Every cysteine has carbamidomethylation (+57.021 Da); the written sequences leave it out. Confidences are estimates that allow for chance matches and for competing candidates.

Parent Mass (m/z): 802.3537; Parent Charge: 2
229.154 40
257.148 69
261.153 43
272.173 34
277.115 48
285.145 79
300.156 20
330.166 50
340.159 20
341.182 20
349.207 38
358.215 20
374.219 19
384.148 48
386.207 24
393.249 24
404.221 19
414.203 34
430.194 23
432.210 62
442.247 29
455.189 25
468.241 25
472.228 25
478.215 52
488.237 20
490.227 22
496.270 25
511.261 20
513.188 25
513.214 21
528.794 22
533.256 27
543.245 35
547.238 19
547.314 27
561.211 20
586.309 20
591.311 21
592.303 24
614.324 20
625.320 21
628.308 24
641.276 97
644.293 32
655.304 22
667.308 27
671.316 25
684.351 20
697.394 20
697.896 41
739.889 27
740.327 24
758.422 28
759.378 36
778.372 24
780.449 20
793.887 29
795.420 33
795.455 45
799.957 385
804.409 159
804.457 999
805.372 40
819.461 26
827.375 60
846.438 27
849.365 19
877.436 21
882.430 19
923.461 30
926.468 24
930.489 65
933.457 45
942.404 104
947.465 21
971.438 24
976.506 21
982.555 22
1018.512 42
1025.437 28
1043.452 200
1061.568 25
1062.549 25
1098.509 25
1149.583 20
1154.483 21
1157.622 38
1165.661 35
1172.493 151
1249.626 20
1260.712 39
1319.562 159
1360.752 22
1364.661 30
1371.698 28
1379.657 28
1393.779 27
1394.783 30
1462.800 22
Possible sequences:
#1 [+42.0106]-ELFETDSVYDSEK - very likely, 85%
Modified residues: acetylation on the N-terminus | Precursor mass error: -0.5 ppm | Backbone bonds with an ion: 7 of 12 | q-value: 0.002 | Neutral mass: 1602.693 Da
Fragment assignments: y9 at 1043.452, y11 at 1319.562, y10 at 1172.493, y8 at 942.404, y5 at 641.276, b2 at 285.145, a2 at 257.148, b3 at 432.210, y7 at 827.375, y4 at 478.215, b4-H2O at 543.245, b3-H2O at 414.203, b5-H2O at 644.293, y9-H2O at 1025.437, y10-H2O at 1154.483, a3 at 404.221

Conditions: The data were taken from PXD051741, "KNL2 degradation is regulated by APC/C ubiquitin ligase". Source species: Arabidopsis thaliana. Recorded for this sample: extract: IgG bead affinity purification, in-gel tryptic digest. The sample was digested using trypsin. Tandem mass spectra were obtained on maXis.